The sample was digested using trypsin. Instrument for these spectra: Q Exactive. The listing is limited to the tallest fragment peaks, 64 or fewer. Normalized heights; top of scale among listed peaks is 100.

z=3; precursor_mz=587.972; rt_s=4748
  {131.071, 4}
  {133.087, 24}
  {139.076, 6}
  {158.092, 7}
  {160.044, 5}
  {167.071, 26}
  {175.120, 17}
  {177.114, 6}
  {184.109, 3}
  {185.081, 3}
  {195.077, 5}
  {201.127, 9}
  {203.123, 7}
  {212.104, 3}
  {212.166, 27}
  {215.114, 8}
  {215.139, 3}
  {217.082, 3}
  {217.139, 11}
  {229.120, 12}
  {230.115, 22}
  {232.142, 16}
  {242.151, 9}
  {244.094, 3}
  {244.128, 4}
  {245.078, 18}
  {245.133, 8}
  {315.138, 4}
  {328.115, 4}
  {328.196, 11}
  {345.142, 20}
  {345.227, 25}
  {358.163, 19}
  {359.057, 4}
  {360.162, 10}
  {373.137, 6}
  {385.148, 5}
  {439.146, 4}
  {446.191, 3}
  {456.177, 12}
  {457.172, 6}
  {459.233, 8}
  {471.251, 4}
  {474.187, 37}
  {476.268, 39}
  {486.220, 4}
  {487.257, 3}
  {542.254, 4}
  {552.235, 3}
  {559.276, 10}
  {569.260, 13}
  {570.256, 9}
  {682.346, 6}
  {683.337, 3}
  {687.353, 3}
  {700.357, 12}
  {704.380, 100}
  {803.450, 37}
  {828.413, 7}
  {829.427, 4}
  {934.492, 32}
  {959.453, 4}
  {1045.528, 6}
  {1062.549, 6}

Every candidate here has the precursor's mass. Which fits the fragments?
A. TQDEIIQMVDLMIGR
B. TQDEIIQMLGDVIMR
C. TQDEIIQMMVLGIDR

TQDEIIQMVDLMIGR, listed as A. The number of matched b and y ions is 14 for A, 10 for B and 10 for C.

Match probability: 99%
Ion assignments:
175.120  y1
232.142  y2
345.227  y3
476.268  y4
704.380  y6
803.450  y7
934.492  y8
1062.549  y9
230.115  b2
345.142  b3
474.187  b4
700.357  b6
828.413  b7
959.453  b8
158.092  y1-NH3
215.114  y2-NH3
328.196  y3-NH3
687.353  y6-NH3
1045.528  y9-NH3
212.104  b2-H2O
328.115  b3-NH3
456.177  b4-H2O
569.260  b5-H2O
682.346  b6-H2O
446.191  a4
201.127  DL-CO internal
217.082  DE-CO internal
217.139  LM-CO internal
229.120  DL internal
242.151  IQ internal
244.094  QD internal
245.078  DE internal
245.133  LM internal
358.163  DEI internal
360.162  DLM internal
373.137  QDE internal
459.233  MVDL internal
471.251  DEII internal
486.220  QDEI internal